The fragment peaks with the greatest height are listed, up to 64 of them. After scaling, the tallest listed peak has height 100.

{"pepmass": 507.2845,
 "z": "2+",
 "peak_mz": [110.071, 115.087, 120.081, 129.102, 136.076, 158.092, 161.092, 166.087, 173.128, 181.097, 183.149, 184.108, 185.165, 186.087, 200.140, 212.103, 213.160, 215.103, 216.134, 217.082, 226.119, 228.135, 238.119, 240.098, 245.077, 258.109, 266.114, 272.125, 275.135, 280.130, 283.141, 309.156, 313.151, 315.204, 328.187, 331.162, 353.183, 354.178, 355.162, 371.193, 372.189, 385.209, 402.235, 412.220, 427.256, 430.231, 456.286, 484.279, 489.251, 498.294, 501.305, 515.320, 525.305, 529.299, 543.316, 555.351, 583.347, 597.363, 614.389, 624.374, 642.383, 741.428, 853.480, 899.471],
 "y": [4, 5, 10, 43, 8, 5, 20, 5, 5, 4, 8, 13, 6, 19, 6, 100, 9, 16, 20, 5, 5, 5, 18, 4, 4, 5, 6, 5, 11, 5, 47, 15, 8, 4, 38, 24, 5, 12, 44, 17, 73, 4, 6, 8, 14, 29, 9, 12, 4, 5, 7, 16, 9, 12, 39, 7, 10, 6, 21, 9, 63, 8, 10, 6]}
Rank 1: SKDVLVPNAA, probability 99%
PTMs: none | Molecular formula: C44H76N12O15 | Calculated mass: 1012.5553 Da | Measured neutral mass: 1012.554 Da | Stretches of unproven order: S1-K2
Fragment matches:
| m/z | ion |
|---|---|
| 161.092 | y2+ |
| 216.134 | b2+ |
| 258.109 | y3-NH3+ |
| 275.135 | y3+ |
| 283.141 | internal-PNA |
| 313.151 | b3-H2O+ |
| 328.187 | internal-DVL |
| 331.162 | b3+ |
| 354.178 | y4-H2O+ |
| 355.162 | y4-NH3+ |
| 372.189 | y4+ |
| 402.235 | a4+ |
| 412.220 | b4-H2O+ |
| 427.256 | internal-DVLV |
| 430.231 | b4+ |
| 456.286 | internal-KDVL |
| 515.320 | a5+ |
| 525.305 | b5-H2O+ |
| 543.316 | b5+ |
| 614.389 | a6+ |
| 624.374 | b6-H2O+ |
| 642.383 | b6+ |
| 853.480 | b8+ |

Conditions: The sample derives from Caenorhabditis elegans. Conditions of this sample: strain: syp-4::ha(ie29); gfp::cosa-1(meIs8); genotype: HA-tagged SYP-4, GFP-tagged COSA-1; material: meiotic nuclei from germline; time: young adult (48 hours after L1); medium: peptone-enriched nematode growth medium with E. coli OP50; treatment: bait: anti-HA antibody (SYP-4::HA); extract: anti-HA immunoprecipitation, in-gel digestion. The digest was prepared with chymotrypsin.